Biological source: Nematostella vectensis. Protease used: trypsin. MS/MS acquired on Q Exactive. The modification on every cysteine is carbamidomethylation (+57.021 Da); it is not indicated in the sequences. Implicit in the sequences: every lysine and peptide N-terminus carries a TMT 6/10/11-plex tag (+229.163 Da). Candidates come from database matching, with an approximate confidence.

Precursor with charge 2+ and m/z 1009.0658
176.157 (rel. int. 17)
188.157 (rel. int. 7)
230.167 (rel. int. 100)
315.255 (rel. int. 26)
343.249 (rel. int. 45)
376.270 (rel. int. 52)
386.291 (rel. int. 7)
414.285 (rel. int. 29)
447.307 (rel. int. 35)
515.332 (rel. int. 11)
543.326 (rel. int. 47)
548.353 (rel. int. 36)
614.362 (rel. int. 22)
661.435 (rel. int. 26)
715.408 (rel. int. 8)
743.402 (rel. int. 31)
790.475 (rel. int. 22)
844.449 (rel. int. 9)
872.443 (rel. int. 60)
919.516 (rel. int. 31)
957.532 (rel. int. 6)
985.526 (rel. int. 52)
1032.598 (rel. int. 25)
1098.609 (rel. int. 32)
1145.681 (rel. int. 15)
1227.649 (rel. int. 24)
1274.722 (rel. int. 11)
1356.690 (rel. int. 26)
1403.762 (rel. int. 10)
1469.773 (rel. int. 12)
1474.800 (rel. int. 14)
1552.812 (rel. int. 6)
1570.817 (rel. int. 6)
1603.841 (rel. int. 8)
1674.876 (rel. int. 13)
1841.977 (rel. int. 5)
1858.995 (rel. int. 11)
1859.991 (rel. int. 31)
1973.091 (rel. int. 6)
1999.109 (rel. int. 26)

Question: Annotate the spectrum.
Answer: 376.270 is y1, 447.307 is y2, 548.353 is y3, 661.435 is y4, 790.475 is y5, 919.516 is y6, 1032.598 is y7, 1145.681 is y8, 1274.722 is y9, 1403.762 is y10, 1474.800 is y11, 1603.841 is y12, 1674.876 is y13, 343.249 is b1, 414.285 is b2, 543.326 is b3, 614.362 is b4, 743.402 is b5, 872.443 is b6, 985.526 is b7, 1098.609 is b8, 1227.649 is b9, 1356.690 is b10, 1469.773 is b11, 1570.817 is b12, 1552.812 is b12-H2O, 315.255 is a1, 386.291 is a2, 515.332 is a3, 715.408 is a5, 844.449 is a6, 957.532 is a7, 230.167 is tag ion

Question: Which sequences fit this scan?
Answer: LAEAEELIEELTAK (fairly confident)

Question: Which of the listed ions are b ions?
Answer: b1, b2, b3, b4, b5, b6, b7, b8, b9, b10, b11 and b12.

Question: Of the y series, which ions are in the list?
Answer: y1, y2, y3, y4, y5, y6, y7, y8, y9, y10, y11, y12 and y13.

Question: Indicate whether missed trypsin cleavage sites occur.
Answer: There are none.

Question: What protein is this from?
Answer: Rab GTPase-activating protein 1 (NEMVEDRAFT_v1g192360, A7SQA7), residues 708 to 721.